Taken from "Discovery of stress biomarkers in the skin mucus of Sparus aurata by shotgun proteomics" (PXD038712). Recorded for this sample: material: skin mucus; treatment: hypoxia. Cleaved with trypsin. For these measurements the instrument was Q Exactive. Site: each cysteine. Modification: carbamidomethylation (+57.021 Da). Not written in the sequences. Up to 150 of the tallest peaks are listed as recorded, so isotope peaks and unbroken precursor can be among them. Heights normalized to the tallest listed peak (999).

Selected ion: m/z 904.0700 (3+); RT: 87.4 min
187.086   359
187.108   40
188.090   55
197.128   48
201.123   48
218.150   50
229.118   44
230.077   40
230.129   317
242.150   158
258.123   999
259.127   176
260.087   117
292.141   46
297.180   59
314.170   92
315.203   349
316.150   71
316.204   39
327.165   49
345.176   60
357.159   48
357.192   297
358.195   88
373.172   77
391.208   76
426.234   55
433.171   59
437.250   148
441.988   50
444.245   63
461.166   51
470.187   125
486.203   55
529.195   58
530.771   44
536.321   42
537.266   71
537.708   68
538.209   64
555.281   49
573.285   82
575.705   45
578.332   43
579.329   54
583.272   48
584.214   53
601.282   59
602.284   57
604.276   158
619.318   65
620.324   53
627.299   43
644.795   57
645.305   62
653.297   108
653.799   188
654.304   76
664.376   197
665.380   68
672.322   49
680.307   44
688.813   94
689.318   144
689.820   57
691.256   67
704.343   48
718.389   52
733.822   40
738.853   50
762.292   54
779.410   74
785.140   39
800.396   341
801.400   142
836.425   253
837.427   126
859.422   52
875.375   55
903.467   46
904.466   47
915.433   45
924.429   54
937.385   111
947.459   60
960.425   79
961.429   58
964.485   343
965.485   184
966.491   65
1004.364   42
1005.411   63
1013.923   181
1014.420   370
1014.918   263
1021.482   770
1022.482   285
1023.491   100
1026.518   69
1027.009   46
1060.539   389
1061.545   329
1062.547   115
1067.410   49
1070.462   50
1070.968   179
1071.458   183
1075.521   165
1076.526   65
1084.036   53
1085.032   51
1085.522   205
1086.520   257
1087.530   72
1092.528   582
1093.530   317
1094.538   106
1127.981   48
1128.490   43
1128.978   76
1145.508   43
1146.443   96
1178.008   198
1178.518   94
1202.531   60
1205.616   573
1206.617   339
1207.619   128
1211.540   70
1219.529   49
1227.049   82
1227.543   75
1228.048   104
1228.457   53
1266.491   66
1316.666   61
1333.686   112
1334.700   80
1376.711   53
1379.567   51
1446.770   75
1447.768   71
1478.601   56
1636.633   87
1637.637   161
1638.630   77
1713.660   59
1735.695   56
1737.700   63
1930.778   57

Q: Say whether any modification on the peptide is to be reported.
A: No modification to report.

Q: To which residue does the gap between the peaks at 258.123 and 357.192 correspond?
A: Taking the difference yields 99.069, in agreement with valine (V), residue mass 99.068.

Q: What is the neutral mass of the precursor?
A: A neutral mass of 2709.188 Da follows from (m/z − 1.00728) × 3.

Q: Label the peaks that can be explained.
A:
y2 218.150
y3 315.203
y4 444.245
y5 604.276
y7 800.396
y8 960.425
y10 1145.508
y11 1202.531
y15 1636.633
y16 1735.695
y19++ 1013.923
y20++ 1070.462
y21++ 1127.981
y23++ 1227.049
b2 258.123
b3 357.192
y2-NH3 201.123
y4-H2O 426.234
y19-NH3++ 1005.411
a2 230.129
int. PGH 292.141
int. VVD 314.170
int. CPV 357.159
int. PGHV 391.208
int. PVCE 486.203
b2 M+1 259.127
y3 M+1 316.204
b3 M+1 358.195
y7 M+1 801.400
y8 M+1 961.429
y19++ M+1 1014.420
y19++ M+2 1014.918
y21++ M+1 1128.490
y23++ M+1 1227.543
y23++ M+2 1228.048
y15 M+1 1637.637
y15 M+2 1638.630

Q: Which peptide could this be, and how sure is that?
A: {"AWVVDLPGHVCGGCGGQCPVCEPAK": "99%"}
Apparently also in the isolation window: EVSDGIIAPGYDEEALK, charge 2, m/z 903.45; its peaks: b2 229.118, b3 316.150, b6 601.282, y6 704.343, y8 924.429, y9 1021.482